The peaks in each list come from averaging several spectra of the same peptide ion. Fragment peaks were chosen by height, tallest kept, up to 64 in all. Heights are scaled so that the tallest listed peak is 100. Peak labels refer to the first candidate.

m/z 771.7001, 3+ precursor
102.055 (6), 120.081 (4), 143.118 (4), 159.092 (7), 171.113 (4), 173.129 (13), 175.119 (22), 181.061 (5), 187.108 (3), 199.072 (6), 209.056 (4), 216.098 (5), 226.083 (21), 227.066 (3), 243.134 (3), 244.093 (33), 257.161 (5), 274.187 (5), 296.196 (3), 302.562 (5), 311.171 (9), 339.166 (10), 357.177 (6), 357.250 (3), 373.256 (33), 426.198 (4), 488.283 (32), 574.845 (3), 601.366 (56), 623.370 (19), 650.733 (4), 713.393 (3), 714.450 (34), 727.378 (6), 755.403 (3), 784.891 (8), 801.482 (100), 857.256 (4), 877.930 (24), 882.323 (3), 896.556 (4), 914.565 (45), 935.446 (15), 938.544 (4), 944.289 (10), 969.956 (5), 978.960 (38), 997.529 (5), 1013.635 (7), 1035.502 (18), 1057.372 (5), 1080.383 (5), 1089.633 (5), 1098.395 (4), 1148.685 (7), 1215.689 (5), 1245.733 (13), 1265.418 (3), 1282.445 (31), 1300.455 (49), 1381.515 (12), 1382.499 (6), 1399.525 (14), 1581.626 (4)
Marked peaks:
y1 +R: 175.119
y2 +V: 274.187
y3 +V: 373.256
y4 +D: 488.283
y5 +L: 601.366
y6 +L: 714.450
y7 +S: 801.482
y8 +L: 914.565
y9 +V: 1013.635
y11 +SD: 1215.689
y14^2 +D[Cation:Na]TD: 784.891
y15^2 +W: 877.930
y16^2 +D: 935.446
y17^2 +S: 978.960
y18^2 +L: 1035.502
b2 +EN: 244.093
b3 +L: 357.177
b7: 882.323
b9 +TD: 1098.395
b11 +SD: 1300.455
b12 +V: 1399.525
y2-NH3: 257.161
y8-H2O: 896.556
y17-H2O^2: 969.956
b2-H2O: 226.083
b2-NH3: 227.066
b3-H2O: 339.166
b4-H2O: 426.198
b9-H2O: 1080.383
b11-H2O: 1282.445
b12-H2O: 1381.515
b12-NH3: 1382.499
b14-H2O: 1581.626
a1: 102.055
a2: 216.098
immonium W: 159.092
Putative peptide: ENLSDWDTDSDVLSLLDVVR with a sodium ion in place of a proton (+21.982 Da) (unlocalised)
How sure: high, 99%
Protein: NAD-dependent malic enzyme (maeA, P26616) | Location: 360-379 | Taxon: Escherichia coli

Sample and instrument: The sample under study is from Escherichia coli. Precursor fragmentation: HCD.